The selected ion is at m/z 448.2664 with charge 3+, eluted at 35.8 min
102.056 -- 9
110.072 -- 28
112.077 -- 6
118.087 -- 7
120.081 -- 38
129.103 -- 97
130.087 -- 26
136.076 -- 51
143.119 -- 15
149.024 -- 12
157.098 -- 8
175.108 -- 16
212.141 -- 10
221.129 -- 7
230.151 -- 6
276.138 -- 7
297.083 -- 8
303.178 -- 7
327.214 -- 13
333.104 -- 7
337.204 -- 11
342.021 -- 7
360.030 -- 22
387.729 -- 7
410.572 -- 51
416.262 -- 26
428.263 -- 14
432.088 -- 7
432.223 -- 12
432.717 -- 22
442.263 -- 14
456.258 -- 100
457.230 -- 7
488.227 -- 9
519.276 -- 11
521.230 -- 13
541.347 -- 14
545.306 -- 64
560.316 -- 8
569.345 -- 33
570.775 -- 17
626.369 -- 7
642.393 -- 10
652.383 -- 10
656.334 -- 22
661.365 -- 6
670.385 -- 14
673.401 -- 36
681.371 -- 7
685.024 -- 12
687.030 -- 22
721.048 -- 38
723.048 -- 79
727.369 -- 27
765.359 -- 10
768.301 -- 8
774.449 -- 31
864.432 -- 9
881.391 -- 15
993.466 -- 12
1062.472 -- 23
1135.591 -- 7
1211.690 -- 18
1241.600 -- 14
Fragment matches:
immonium E	102.056
b3	327.214
y5^2	337.204
y6^2	387.729
y3	416.262
a4	428.263
precursor-18^3	442.263
b4	456.258
a5	541.347
y4	545.306
b5	569.345
a6	642.393
b6-18	652.383
b6	670.385
y5	673.401
y6	774.449
b10	1211.690
Call: RVAEITKEQRL, confident
Calculated mass: 1341.7728 Da | Source protein: DISP complex protein LRCH3 (LRCH3, Q96II8) | Residues: 338-348 | Residues whose order the peaks leave open: R1-A3, Q9-R10
Likely interfering peptide: TTFEHAHNMRV, charge 3, m/z 448.22; its peaks: y1 118.087, y4 519.276, y5 656.334, y6 727.369, y7 864.432, y8 993.466

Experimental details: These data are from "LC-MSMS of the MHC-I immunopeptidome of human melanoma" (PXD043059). The sample was obtained from Homo sapiens. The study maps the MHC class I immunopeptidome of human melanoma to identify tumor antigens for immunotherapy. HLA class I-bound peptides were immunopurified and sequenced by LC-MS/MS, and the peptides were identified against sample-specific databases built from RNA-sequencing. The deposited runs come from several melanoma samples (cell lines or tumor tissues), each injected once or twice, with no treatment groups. Sample conditions: extract: MHC class I immunoprecipitated peptides. The peptides were analyzed without enzymatic digestion. Tandem mass spectra were obtained on orbitrap.